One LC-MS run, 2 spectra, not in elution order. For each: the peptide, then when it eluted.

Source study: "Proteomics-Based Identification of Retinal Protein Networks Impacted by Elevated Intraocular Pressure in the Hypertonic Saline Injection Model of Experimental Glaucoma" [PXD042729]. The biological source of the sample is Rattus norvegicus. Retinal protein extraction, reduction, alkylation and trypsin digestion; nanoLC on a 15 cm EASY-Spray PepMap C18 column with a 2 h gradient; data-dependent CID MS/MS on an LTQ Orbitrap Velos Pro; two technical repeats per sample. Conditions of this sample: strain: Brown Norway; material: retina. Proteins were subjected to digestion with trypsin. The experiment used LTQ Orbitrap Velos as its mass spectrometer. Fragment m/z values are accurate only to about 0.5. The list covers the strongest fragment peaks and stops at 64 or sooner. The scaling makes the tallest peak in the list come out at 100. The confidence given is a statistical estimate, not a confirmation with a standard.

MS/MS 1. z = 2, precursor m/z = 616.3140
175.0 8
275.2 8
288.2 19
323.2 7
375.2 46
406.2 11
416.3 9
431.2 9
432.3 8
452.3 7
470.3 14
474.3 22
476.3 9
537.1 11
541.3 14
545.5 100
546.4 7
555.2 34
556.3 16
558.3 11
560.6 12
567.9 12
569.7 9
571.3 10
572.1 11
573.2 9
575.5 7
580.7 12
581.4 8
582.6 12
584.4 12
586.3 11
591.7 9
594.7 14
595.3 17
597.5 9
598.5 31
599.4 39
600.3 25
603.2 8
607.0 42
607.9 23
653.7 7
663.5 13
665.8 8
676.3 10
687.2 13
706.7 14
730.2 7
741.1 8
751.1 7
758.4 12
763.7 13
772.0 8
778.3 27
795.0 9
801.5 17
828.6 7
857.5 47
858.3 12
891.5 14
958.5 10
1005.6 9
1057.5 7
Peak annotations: 545.5 -> y5; 857.5 -> b8; 375.2 -> y3; 607.0 -> precursor-H2O 2+; 474.3 -> y4; 801.5 -> y7; 541.3 -> b5-H2O; 687.2 -> b6; 758.4 -> b7; 858.3 -> b8 iso1; 958.5 -> b9; 431.2 -> b4; 275.2 -> a3; 175.0 -> y1; 1057.5 -> b10; 546.4 -> y5 iso1
Possible sequences:
- AAC(cam)QQQAVTVR: 0.99
RT: 6.8 min

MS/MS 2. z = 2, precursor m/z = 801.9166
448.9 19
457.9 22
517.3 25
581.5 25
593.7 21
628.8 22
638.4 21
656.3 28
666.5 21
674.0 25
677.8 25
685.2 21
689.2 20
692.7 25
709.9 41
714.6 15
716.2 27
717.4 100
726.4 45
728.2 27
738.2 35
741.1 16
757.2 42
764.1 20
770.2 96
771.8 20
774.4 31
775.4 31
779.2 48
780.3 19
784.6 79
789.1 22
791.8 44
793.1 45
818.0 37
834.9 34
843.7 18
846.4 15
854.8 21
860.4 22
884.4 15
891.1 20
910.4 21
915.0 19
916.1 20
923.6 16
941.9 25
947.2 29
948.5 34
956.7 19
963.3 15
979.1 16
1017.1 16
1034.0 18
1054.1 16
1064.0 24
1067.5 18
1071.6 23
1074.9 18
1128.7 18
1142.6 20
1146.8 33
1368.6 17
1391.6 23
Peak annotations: 770.2 -> b7; 793.1 -> precursor-H2O 2+; 709.9 -> y11 2+; 947.2 -> y7; 656.3 -> b6
Possible sequences:
- ALDGLWNRHHVER: 0.95
RT: 22.8 min